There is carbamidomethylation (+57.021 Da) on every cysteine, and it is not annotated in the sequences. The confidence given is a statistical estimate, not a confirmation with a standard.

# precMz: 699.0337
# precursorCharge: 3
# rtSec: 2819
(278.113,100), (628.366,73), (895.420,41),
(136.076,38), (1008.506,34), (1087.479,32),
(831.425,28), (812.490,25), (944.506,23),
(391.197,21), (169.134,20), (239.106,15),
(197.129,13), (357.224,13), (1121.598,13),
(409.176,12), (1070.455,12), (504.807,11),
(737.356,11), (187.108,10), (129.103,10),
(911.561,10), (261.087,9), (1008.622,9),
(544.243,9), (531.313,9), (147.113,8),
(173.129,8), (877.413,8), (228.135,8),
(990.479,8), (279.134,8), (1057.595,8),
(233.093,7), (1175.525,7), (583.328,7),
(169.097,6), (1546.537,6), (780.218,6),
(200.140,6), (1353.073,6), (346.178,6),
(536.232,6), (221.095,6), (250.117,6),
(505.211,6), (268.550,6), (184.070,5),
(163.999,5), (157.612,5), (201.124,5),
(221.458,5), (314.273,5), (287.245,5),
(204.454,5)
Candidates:
- SLRPEM[Oxidation]ENNPVLAPPSLSK (prob. 0.99)
Modifications: oxidation on M6
Calculated monoisotopic mass: 2094.0779 Da
Mass error: +0.6 ppm
Bonds covered: 10 of 18
From protein: Insulin-like growth factor 1 receptor (IGF1R, P08069)
Position in protein: 1093-1111
Measured neutral mass: 2094.079 Da
Residues whose order the peaks leave open: S1-L2, P4-E5, M6-N9, L12-A13, S16-S18
Interpreted peaks:
* 628.366 = y6
* 1087.479 = b9
* 831.425 = b15++
* 812.490 = y8
* 357.224 = b3
* 1070.455 = b9-NH3
* 504.807 = y10++
* 129.103 = y1-H2O
* 911.561 = y9
* 1008.622 = y10
* 544.243 = b9++
* 531.313 = y5
* 147.113 = y1
* 173.129 = a2
* 583.328 = b5
* 201.124 = b2

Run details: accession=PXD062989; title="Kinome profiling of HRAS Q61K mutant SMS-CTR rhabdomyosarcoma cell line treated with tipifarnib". This one is from Homo sapiens. Experimental condition: strain: SMS-CTR; material: rhabdomyosarcoma cell line; genotype: HRAS Q61K mutant; extract: multiplexed kinase inhibitor bead enrichment. Proteins were proteolysed with trypsin. Fragmentation by HCD; spectra measured on Q Exactive HF.